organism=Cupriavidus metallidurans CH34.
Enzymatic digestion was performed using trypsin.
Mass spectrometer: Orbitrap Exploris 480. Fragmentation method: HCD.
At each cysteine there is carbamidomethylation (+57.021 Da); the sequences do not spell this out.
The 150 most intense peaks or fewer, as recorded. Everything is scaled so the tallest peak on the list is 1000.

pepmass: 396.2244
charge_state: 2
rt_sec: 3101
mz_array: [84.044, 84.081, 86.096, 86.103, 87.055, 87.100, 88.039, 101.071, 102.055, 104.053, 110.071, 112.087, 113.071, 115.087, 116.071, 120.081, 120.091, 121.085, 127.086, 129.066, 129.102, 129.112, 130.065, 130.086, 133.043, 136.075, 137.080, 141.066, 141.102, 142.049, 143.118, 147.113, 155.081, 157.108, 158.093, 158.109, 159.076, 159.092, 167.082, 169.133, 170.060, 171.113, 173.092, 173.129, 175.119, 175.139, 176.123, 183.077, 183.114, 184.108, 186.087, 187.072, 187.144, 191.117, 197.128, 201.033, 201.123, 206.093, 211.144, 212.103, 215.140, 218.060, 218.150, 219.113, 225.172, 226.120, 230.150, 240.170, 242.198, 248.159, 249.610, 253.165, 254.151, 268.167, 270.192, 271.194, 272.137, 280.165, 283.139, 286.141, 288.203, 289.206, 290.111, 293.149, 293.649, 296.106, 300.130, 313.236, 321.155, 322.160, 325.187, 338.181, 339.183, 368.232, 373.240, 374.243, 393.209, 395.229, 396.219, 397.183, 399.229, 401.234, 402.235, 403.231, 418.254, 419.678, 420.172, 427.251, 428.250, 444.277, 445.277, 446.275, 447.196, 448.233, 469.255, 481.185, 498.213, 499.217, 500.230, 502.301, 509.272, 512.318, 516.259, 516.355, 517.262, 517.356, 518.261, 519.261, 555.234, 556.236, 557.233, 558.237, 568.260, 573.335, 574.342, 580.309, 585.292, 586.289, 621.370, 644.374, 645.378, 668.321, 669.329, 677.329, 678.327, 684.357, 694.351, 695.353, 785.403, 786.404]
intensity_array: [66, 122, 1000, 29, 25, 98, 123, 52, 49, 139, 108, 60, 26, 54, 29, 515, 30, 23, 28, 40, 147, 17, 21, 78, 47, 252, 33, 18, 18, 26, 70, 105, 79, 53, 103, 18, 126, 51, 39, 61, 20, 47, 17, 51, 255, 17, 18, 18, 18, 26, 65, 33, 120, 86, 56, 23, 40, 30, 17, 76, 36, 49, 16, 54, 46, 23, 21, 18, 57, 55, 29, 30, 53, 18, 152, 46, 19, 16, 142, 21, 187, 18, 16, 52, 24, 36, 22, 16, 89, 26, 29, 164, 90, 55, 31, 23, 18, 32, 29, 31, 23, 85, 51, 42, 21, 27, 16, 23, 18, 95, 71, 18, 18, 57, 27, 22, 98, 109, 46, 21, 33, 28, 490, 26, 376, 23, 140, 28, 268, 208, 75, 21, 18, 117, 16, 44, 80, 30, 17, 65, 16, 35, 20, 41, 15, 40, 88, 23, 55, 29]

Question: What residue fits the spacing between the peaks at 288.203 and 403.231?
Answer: The gap amounts to 115.028; the matching residue is aspartate (D) at residue mass 115.027.

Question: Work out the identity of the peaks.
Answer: 175.119 [y1 +R] | 288.203 [y2 +L] | 403.231 [y3 +D] | 502.301 [y4 +V] | 573.335 [y5 +A] | 644.374 [y6 +A] | 219.113 [b2 +FA] | 157.108 [y1-H2O] | 158.093 [y1-NH3] | 272.137 [b3-H2O] | 191.117 [a2] | 286.141 [int(AVD)] | 86.096 [imm(L/I)] | 88.039 [imm(D)] | 112.087 [imm(R-NH3)] | 120.081 [imm(F)] | 129.112 [imm(R)] | 87.100 [imm(L/I) 13C] | 121.085 [imm(F) 13C] | 176.123 [y1 13C] | 289.206 [y2 13C] | 574.342 [y5 13C] | 645.378 [y6 13C]

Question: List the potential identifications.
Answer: FAAVDLR - 0.99
Probable second peptide in the scan: RLMDLGCYR, charge 3, m/z 395.19; its peaks: 270.192 [b2] | 338.181 [y2] | 401.234 [b3] | 498.213 [y3] | 516.259 [b4] | 555.234 [y4] | 668.321 [y5]